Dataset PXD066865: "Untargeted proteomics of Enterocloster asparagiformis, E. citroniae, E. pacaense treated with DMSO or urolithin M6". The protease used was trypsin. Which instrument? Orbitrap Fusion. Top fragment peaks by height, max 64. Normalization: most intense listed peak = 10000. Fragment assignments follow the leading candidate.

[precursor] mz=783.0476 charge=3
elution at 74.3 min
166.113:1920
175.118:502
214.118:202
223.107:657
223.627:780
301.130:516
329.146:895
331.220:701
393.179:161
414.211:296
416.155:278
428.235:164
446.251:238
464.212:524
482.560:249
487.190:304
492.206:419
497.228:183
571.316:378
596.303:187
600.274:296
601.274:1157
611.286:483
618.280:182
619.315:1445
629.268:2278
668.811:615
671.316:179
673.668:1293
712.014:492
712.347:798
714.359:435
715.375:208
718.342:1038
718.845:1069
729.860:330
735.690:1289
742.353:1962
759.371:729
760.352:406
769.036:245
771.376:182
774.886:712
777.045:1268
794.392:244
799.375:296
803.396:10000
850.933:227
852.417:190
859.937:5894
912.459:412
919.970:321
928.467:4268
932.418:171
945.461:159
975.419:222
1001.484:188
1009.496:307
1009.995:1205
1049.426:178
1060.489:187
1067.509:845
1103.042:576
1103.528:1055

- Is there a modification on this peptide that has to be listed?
  No modifications to list.

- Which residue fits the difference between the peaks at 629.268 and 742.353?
  A residue mass of 113.084, that of leucine or isoleucine (L/I), matches the observed gap of 113.085.

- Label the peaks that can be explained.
  y1 +R = 175.118; y2 +R = 331.220; y2(2+) = 166.113; y3 +D = 446.251; y3(2+) = 223.627; y11(2+) = 618.280; y12(2+) +T = 668.811; y13(2+) +V = 718.342; y14(2+) +I = 774.886; y15(2+) +G = 803.396; y16(2+) +I = 859.937; y17(2+) +H = 928.467; y18(2+) +Y = 1009.995; y19(2+) +D = 1067.509; y19(3+) = 712.014; y20(2+) +A = 1103.042; y20(3+) = 735.690; y21(3+) +A = 759.371; b3 +AAA = 214.118; b4 +D = 329.146; b5 +Y = 492.206; b6 +H = 629.268; b7 +I = 742.353; b8 +G = 799.375; b9 +I = 912.459; y3-H2O = 428.235; y8-NH3 = 975.419; y15-H2O(2+) = 794.392; y16-H2O(2+) = 850.933; y18-NH3(2+) = 1001.484; a5 = 464.212; a6 = 601.274; a7 = 714.359; a8 = 771.376; precursor-H2O(3+) = 777.045; internal YH = 301.130; internal YHI = 414.211; internal DYH = 416.155; internal ADYH = 487.190; y19(3+) M+1 = 712.347; y13(2+) M+1 = 718.845

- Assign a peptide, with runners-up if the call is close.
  {"AAADYHIGIVTGSVSQSEDDRR": "firm"}